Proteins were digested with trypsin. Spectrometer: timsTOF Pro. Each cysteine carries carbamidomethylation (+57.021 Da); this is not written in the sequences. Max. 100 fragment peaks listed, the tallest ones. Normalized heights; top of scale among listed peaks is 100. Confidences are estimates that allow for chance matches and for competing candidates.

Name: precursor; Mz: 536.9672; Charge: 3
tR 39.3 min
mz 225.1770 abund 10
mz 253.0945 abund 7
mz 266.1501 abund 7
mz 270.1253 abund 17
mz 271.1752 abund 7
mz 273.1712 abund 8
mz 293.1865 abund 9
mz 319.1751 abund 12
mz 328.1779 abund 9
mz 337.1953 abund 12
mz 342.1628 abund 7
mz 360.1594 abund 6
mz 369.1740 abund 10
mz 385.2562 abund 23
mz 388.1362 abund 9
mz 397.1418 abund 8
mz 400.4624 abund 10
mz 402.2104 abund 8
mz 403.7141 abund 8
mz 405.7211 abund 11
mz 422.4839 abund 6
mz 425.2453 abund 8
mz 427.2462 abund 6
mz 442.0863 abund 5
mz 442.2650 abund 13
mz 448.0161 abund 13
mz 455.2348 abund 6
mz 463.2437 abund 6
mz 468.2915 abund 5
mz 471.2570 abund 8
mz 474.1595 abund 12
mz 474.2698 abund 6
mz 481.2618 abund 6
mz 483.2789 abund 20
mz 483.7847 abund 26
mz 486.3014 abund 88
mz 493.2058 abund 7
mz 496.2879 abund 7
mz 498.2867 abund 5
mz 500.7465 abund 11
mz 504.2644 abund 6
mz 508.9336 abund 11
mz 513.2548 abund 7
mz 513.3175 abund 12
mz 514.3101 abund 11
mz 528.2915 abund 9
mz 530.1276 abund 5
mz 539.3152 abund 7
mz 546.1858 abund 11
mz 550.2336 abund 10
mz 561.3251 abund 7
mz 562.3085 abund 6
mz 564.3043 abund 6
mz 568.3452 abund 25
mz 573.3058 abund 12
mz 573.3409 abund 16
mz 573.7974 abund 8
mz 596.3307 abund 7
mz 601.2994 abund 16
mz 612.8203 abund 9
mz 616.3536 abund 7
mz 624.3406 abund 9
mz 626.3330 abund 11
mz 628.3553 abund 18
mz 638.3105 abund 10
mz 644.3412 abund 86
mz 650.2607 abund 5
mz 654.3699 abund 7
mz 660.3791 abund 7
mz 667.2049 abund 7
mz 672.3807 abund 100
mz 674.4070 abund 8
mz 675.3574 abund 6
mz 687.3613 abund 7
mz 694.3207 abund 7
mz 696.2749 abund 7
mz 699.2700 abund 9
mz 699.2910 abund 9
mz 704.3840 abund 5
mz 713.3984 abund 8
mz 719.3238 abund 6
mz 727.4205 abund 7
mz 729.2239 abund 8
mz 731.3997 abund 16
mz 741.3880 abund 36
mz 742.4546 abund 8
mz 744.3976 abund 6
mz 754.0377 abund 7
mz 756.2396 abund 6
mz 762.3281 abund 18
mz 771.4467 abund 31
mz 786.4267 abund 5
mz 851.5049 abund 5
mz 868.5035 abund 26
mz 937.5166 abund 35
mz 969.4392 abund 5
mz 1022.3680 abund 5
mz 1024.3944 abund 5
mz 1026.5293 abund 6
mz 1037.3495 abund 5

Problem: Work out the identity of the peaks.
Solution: [(328.1779, "y5-NH3^2"), (385.2562, "y3"), (425.2453, "b4-NH3"), (442.2650, "b4"), (468.2915, "y4-H2O"), (474.2698, "y8-H2O^2"), (483.2789, "y8^2"), (486.3014, "y4"), (562.3085, "b10^2"), (612.8203, "b11^2"), (626.3330, "b6-H2O"), (644.3412, "b6"), (654.3699, "y5-H2O"), (672.3807, "y5"), (713.3984, "a7"), (741.3880, "b7"), (771.4467, "y6"), (868.5035, "y7"), (937.5166, "b9")]

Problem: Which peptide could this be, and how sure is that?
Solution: {"AKLEAMPPVWTLPR": "98%"}